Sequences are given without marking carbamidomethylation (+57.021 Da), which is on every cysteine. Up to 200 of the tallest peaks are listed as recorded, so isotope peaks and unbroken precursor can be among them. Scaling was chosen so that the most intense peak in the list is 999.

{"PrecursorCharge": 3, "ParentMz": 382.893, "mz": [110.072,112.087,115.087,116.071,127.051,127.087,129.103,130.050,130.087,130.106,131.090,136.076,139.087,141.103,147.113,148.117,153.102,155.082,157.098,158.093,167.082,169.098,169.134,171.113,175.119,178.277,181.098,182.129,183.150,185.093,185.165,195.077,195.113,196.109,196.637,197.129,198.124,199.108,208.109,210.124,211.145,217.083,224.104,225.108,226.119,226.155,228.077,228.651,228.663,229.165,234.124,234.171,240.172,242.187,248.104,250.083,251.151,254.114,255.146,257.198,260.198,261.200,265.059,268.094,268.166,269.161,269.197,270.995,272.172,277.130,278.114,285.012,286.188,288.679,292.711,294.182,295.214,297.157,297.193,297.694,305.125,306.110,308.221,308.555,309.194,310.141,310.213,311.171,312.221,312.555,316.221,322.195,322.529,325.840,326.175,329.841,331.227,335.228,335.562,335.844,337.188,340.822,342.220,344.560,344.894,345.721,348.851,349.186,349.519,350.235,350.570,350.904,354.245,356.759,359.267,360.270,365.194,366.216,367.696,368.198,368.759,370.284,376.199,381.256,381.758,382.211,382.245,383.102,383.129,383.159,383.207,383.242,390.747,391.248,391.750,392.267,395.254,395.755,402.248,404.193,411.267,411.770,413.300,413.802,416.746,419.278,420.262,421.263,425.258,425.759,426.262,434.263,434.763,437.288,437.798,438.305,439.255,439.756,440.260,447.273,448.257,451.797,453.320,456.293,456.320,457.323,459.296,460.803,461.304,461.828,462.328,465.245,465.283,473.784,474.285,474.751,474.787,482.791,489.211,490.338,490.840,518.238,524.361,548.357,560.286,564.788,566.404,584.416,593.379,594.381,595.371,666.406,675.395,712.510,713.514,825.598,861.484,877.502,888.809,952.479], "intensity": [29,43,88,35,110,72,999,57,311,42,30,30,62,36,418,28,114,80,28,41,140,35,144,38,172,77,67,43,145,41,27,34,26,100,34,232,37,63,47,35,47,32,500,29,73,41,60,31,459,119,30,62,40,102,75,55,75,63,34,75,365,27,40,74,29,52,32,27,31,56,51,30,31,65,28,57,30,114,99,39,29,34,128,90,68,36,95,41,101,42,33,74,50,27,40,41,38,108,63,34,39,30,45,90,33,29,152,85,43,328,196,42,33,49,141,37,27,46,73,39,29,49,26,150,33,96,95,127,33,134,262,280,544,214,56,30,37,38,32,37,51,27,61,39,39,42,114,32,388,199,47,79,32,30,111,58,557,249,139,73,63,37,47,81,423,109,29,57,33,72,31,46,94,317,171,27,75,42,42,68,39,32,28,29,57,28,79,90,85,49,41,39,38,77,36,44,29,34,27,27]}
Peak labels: 147.113 y1, 260.198 y2, 359.267 y3, 456.320 y4, 228.663 y4++, 584.416 y5, 292.711 y5++, 712.510 y6, 356.759 y6++, 825.598 y7, 413.300 y7++, 461.828 y8++, 308.221 y8+++, 490.338 y9++, 129.103 y1-H2O, 130.087 y1-NH3, 242.187 y2-H2O, 438.305 y4-H2O, 127.051 b2-H3PO4, 224.104 b3-H3PO4, 337.188 b4-H3PO4, 465.283 b5-H3PO4, 593.379 b6-H3PO4, 297.193 b6-H3PO4++, 345.721 b7-H3PO4++, 395.254 b8-H3PO4++, 451.797 b9-H3PO4++, 350.235 parent-H3PO4+++, 268.166 int GPI, 310.213 int PVL, 370.284 int IKK, 453.320 int KKPV, 130.106 y1-H2O 13C, 131.090 y1-NH3 13C, 148.117 y1 13C, 225.108 b3-H3PO4 13C, 229.165 y4++ 13C, 261.200 y2 13C, 297.694 b6-H3PO4++ 13C, 308.555 y8+++ 13C, 350.570 parent-H3PO4+++ 13C, 350.904 parent-H3PO4+++ 13C2, 360.270 y3 13C, 395.755 b8-H3PO4++ 13C, 413.802 y7++ 13C, 457.323 y4 13C, 462.328 y8++ 13C, 490.840 y9++ 13C, 594.381 b6-H3PO4 13C, 713.514 y6 13C
ID: S(+79.97)GPIKKPVLK (0.99)
Explained intensity: 37%; Stretches of unproven order: none

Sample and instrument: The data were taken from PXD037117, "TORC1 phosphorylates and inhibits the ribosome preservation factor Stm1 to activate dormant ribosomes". Organisms in this study: Saccharomyces cerevisiae and Homo sapiens. Conditions of this sample: extract: phosphopeptides (Fe(III)-IMAC enrichment). Recorded on Orbitrap Fusion Lumos.